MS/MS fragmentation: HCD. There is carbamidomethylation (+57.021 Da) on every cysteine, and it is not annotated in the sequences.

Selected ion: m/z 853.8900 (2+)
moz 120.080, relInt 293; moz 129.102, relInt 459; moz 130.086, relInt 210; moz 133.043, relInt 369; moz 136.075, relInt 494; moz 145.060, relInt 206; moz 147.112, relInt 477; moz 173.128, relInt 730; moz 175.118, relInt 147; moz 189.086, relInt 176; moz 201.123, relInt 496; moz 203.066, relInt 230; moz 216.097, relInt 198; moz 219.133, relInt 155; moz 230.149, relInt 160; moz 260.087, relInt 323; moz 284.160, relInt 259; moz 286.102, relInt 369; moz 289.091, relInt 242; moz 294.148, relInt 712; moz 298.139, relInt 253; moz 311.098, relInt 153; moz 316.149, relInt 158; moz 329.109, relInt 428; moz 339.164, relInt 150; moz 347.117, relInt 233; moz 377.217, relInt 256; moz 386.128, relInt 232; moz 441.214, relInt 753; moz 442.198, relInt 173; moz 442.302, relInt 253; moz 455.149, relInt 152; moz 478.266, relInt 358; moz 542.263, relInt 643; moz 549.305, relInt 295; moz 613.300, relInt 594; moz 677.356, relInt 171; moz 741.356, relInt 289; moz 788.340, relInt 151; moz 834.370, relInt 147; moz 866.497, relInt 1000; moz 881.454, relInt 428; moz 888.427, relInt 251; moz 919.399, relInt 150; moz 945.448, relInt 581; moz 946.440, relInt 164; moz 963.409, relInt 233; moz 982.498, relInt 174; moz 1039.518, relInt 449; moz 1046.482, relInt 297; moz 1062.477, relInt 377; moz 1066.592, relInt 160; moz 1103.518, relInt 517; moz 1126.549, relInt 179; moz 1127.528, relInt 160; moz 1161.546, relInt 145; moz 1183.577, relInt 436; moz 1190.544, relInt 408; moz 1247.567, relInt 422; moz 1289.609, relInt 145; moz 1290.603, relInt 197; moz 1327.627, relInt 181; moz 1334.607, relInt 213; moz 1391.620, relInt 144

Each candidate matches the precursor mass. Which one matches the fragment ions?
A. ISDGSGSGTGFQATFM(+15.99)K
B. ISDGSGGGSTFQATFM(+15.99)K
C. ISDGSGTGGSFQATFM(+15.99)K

(A)

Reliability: confident, 99%
Identified fragments:
y(3) 441.214
a(2) 173.128
y(2) 294.148
y(4) 542.263
y(5) 613.300
y(8) 945.448
y(10) 1103.518
b(2) 201.123
y(1) 147.112
y(1)-H2O 129.102
y(10)-CH4SO 1039.518
y(12)-CH4SO 1183.577
y(8)-CH4SO 881.454
y(12) 1247.567
y(11) 1190.544
y(4)-CH4SO 478.266
internal SDG 260.087
y(5)-CH4SO 549.305
immonium F 120.080
y(6) 741.356
y(3)-CH4SO 377.217
b(3)-H2O 298.139
y(7) 888.427
internal SDGS 347.117
internal SD 203.066
y(13) 1334.607
y(1)-NH3 130.086
internal GS 145.060
internal GTG 216.097
y(14)-CH4SO 1327.627
y(11)-CH4SO 1126.549
y(9)-CH4SO 982.498
y(6)-CH4SO 677.356
y(2)-CH4SO 230.149
b(3) 316.149
y(16)-H2O++ 788.340
y(14) 1391.620